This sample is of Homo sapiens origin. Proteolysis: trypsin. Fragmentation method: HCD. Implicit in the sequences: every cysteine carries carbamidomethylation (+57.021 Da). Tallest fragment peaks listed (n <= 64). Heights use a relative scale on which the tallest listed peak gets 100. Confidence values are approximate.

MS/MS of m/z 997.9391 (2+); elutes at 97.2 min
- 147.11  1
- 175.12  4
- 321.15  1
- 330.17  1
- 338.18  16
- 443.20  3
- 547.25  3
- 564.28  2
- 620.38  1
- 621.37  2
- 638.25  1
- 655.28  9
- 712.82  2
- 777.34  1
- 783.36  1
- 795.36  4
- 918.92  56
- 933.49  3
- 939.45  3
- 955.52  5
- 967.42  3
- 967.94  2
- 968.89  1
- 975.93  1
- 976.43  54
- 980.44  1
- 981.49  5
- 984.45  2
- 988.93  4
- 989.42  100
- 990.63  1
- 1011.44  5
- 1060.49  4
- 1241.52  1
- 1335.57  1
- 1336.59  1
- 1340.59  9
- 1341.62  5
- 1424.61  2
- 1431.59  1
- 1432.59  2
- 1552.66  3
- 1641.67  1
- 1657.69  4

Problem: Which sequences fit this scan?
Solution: (+43.01)-DGARPDVTESESGSPEYR - firm, 99%

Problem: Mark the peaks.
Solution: 175.12 (y1), 338.18 (y2), 564.28 (y4), 795.36 (y7), 1011.44 (y9), 1241.52 (y11), 1340.59 (y12), 1552.66 (y14), 918.92 (y17^2+), 443.20 (b4), 655.28 (b6), 1431.59 (b14), 1657.69 (b16), 321.15 (y2-NH3), 547.25 (y4-NH3), 638.25 (b6-NH3), 967.42 (b9-NH3), 988.93 (precursor-H2O^2+), 989.42 (precursor-NH3^2+), 330.17 (int(VTE)), 1432.59 (b14 isotope)